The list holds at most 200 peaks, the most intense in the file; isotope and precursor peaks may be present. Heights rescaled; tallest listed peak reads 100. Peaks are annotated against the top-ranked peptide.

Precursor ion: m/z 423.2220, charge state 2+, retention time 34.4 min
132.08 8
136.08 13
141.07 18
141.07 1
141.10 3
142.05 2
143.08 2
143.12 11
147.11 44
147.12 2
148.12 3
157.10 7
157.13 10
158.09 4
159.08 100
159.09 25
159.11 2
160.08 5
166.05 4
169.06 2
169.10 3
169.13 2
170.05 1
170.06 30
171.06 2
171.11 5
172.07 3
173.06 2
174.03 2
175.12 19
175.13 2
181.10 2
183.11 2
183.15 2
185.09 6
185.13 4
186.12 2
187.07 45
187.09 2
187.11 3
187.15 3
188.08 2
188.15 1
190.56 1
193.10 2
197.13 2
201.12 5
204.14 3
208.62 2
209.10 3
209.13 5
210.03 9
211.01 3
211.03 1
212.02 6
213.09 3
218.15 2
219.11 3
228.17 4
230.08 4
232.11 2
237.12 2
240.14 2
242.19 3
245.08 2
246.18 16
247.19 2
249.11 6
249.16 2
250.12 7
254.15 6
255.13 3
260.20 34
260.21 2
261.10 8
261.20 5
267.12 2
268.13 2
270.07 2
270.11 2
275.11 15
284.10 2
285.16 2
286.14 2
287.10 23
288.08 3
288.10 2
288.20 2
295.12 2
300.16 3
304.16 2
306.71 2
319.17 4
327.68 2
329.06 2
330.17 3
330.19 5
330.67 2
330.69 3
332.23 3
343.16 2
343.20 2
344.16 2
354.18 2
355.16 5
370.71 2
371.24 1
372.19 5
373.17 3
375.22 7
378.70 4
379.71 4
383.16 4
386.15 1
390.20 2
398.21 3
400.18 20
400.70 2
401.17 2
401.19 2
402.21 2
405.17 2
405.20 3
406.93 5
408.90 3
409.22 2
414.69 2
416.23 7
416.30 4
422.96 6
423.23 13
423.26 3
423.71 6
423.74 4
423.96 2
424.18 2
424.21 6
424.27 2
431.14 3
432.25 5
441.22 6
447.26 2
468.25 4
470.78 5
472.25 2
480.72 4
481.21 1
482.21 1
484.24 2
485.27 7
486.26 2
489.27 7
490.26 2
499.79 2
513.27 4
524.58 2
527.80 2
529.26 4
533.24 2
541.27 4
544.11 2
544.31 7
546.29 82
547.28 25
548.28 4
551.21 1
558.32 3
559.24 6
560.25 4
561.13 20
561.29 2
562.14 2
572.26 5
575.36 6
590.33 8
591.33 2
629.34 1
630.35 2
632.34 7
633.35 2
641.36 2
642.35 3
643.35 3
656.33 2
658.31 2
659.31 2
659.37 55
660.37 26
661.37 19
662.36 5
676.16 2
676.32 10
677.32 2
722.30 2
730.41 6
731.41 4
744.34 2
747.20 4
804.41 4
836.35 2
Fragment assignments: 159.08: a(2) | 546.29: y(5) | 659.37: y(6) | 187.07: b(2) | 147.11: y(1) | 260.20: y(2) | 660.37: y(6) isotope | 287.10: internal-GND | 400.18: internal-LGND | 143.12: internal-LG-CO | 157.13: internal-AL-CO | 375.22: y(3) | 489.27: y(4) | 730.41: y(7) | 330.19: y(6)++ | 160.08: a(2) isotope | 171.11: internal-LG | 261.20: y(2) isotope | 529.26: y(5)-NH3 | 185.13: internal-AL | 230.08: internal-ND | 731.41: y(7) isotope | 330.69: y(6)++ isotope | 172.07: internal-GN | 148.12: y(1) isotope | 300.16: b(3) | 242.19: y(2)-H2O | 642.35: y(6)-NH3 | 288.10: internal-GND isotope | 343.16: internal-NDI | 285.16: internal-LGN | 641.36: y(6)-H2O | 401.19: internal-LGND isotope | 169.06: b(2)-H2O
Best hit: DALGNDIK [secure, 99%]
Mods: none | Formula: C35H60N10O14 | Mass error: +0.5 ppm | Matched intensity: 44% | Backbone bonds with an ion: 7 of 7 | From protein: Cytochrome b6-f complex iron-sulfur subunit, chloroplastic (petC, P49728) | Neutral mass: 844.429 Da | Residues the ladder does not order: none

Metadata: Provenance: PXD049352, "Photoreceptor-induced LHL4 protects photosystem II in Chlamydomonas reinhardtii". The sample was prepared from Chlamydomonas reinhardtii. Enzyme used for proteolysis: trypsin. Spectrometer: Orbitrap Exploris 480.